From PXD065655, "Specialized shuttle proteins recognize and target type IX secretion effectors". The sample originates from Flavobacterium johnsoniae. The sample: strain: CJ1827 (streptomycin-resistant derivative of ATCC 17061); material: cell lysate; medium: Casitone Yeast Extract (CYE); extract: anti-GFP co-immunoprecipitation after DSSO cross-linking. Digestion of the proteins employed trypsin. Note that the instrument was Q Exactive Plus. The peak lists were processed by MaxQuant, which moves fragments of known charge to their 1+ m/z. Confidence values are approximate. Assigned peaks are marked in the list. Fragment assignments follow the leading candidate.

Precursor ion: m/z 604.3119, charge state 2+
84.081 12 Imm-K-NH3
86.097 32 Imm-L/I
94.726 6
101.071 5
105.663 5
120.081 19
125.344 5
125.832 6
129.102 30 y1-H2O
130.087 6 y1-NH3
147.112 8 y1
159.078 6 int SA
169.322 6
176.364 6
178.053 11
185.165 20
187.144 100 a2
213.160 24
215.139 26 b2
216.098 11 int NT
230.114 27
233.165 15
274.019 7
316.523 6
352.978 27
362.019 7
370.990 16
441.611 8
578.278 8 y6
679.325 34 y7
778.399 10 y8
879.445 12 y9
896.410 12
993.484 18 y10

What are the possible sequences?
TLNTVTTSADGK
Est. probability: 0.99
Other possibilities: none close